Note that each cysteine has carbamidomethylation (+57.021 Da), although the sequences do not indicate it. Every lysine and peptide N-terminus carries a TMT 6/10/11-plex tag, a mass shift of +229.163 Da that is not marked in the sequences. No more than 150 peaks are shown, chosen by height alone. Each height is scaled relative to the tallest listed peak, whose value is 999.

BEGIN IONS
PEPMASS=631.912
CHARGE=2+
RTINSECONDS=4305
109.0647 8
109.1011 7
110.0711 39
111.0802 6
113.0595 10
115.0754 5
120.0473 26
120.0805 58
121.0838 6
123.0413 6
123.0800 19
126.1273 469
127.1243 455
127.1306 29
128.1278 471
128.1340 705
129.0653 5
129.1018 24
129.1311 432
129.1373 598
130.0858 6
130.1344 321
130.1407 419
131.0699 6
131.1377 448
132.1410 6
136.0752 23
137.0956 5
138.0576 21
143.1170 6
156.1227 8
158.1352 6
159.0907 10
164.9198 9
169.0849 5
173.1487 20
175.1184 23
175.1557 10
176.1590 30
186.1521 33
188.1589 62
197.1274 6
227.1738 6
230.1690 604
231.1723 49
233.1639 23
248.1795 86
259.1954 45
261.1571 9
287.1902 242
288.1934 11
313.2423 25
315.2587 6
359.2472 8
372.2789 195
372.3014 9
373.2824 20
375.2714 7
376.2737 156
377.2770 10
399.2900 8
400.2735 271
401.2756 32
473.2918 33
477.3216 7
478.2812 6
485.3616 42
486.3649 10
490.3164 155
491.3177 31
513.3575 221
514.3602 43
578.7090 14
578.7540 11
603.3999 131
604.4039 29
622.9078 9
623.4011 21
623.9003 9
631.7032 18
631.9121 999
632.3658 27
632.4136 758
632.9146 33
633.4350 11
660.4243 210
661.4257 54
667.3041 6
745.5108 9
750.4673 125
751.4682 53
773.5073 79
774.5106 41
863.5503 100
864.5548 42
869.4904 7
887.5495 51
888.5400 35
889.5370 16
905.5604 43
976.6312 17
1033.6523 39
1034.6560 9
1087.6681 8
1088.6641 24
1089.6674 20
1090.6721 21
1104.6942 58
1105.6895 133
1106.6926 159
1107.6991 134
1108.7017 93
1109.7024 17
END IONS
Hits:
1) GILFLNK 0.98
Chemical formula: C55[13C]8H105N11[15N]2O13; Calculated mass: 1261.8164 Da; Backbone bonds with an ion: 6 of 6; Measured neutral mass: 1261.809 Da
Identified fragments: 376.2737 = y(1), 490.3164 = y(2), 603.3999 = y(3), 750.4673 = y(4), 863.5503 = y(5), 976.6312 = y(6), 287.1902 = b(1), 400.2735 = b(2), 513.3575 = b(3), 660.4243 = b(4), 773.5073 = b(5), 887.5495 = b(6), 359.2472 = y(1)-NH3, 473.2918 = y(2)-NH3, 259.1954 = a(1), 372.2789 = a(2), 485.3616 = a(3), 745.5108 = a(5), 622.9078 = precursor-H2O²⁺, 623.4011 = precursor-NH3²⁺, 631.9121 = precursor²⁺, 227.1738 = internal IL, 233.1639 = internal LF-CO, 261.1571 = internal LF, 120.0805 = imm F, 230.1690 = tag ion, 126.1273 = tag reporter, 127.1243 = tag reporter, 127.1306 = tag reporter, 128.1278 = tag reporter, 128.1340 = tag reporter, 129.1311 = tag reporter, 129.1373 = tag reporter, 130.1344 = tag reporter, 130.1407 = tag reporter, 131.1377 = tag reporter, 121.0838 = imm F+i, 132.1410 = tag reporter+i, 231.1723 = tag ion+i, 288.1934 = b(1)+i, 373.2824 = a(2)+i, 377.2770 = y(1)+i, 401.2756 = b(2)+i, 486.3649 = a(3)+i, 491.3177 = y(2)+i, 514.3602 = b(3)+i, 604.4039 = y(3)+i, 623.9003 = precursor-NH3²⁺+i, 632.4136 = precursor²⁺+i, 632.9146 = precursor²⁺+2i, 661.4257 = b(4)+i, 751.4682 = y(4)+i, 774.5106 = b(5)+i, 864.5548 = y(5)+i

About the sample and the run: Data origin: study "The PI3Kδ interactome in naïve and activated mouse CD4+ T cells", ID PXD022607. The origin of the sample is Mus musculus. Digestion enzyme: trypsin. Acquisition details: instrument Q Exactive Plus, fragmentation HCD.